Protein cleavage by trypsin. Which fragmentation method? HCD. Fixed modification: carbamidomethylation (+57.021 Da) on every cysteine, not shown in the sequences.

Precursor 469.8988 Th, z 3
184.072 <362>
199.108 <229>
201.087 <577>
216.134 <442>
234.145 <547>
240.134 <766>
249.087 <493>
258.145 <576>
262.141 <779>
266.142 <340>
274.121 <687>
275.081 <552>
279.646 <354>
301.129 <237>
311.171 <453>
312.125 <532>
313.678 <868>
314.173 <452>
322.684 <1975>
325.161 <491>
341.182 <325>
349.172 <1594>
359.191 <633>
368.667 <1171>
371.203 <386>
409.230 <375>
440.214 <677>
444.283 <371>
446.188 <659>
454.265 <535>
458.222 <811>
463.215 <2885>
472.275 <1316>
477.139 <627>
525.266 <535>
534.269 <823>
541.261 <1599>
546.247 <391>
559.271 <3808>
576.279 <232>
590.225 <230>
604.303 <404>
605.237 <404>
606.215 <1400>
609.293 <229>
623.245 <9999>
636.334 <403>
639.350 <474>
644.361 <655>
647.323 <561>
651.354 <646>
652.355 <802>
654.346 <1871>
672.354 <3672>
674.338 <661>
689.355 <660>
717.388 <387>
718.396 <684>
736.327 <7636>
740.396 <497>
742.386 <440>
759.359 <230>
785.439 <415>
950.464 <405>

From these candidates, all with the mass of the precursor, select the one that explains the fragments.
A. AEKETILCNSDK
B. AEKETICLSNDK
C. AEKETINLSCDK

(A)

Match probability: 99%
Fragment annotation:
ion	m/z
y2	262.141
y3	349.172
y4	463.215
y5	623.245
y5++	312.125
y6	736.327
y6++	368.667
y8	950.464
y10++	604.303
b2	201.087
b4	458.222
b5	559.271
b6	672.354
b7	785.439
y4-NH3	446.188
y5-H2O	605.237
y5-NH3	606.215
b3-H2O	311.171
b4-H2O	440.214
b5-H2O	541.261
b6-H2O	654.346
a6	644.361
internal EK-H2O	240.134
internal EK	258.145
internal LC	274.121
internal CN	275.081
internal KET-H2O	341.182
internal KET	359.191
internal KETI	472.275
internal CNSD	477.139